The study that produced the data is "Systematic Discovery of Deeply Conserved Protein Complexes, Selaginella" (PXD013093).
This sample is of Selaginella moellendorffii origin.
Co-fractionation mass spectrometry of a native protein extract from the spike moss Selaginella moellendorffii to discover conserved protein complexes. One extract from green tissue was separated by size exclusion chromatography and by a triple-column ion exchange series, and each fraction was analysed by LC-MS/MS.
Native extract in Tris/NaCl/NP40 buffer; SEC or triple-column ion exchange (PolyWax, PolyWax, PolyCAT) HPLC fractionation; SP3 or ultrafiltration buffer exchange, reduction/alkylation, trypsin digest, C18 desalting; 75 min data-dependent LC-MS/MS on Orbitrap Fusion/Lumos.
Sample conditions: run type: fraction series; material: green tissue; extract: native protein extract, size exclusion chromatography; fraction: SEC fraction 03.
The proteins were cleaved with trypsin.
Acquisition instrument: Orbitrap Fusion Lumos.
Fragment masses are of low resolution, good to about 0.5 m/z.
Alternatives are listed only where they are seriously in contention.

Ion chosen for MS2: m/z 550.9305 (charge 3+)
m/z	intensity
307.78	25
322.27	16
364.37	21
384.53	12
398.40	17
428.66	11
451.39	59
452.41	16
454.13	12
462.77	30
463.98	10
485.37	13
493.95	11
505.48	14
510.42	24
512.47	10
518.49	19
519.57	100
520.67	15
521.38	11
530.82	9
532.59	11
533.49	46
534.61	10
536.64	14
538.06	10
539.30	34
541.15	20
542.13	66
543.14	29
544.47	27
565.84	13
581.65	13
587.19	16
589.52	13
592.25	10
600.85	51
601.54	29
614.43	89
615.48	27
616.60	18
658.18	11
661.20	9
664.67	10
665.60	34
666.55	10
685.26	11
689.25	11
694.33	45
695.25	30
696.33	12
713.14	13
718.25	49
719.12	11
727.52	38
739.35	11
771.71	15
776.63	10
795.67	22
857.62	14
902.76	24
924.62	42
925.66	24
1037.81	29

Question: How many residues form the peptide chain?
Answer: The peptide is 13 residues long.

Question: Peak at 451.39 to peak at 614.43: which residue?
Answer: The difference is 163.04, which corresponds to tyrosine (Y), residue mass 163.06.

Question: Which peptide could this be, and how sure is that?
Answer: DTNDHVLELYEFR
Probability: 99%

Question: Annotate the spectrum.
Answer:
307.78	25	n/a
322.27	16	y2
364.37	21	y5^2
384.53	12	n/a
398.40	17	b7^2
428.66	11	n/a
451.39	59	y3
452.41	16	y3+i
454.13	12	n/a
462.77	30	b8^2
463.98	10	n/a
485.37	13	y7^2
493.95	11	n/a
505.48	14	n/a
510.42	24	n/a
512.47	10	n/a
518.49	19	n/a
519.57	100	b9^2
520.67	15	n/a
521.38	11	n/a
530.82	9	n/a
532.59	11	n/a
533.49	46	n/a
534.61	10	n/a
536.64	14	n/a
538.06	10	n/a
539.30	34	n/a
541.15	20	n/a
542.13	66	n/a
543.14	29	n/a
544.47	27	n/a
565.84	13	n/a
581.65	13	n/a
587.19	16	n/a
589.52	13	n/a
592.25	10	n/a
600.85	51	b10^2
601.54	29	n/a
614.43	89	y4
615.48	27	y4+i
616.60	18	n/a
658.18	11	n/a
661.20	9	y10^2
664.67	10	n/a
665.60	34	b11^2
666.55	10	n/a
685.26	11	n/a
689.25	11	n/a
694.33	45	n/a
695.25	30	n/a
696.33	12	n/a
713.14	13	n/a
718.25	49	y11^2
719.12	11	n/a
727.52	38	y5
739.35	11	n/a
771.71	15	n/a
776.63	10	n/a
795.67	22	n/a
857.62	14	n/a
902.76	24	n/a
924.62	42	b8
925.66	24	b8+i
1037.81	29	n/a

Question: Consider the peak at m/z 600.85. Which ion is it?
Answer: At m/z 600.85 the ion is b10^2, which denotes the first 10 residues (DTNDHVLELY), charge 2+.

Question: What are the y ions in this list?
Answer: y2, y3, y4, y5, y7, y10 and y11.

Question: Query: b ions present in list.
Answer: b7, b8, b9, b10 and b11.

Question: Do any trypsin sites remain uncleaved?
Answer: Missed cleavages: none.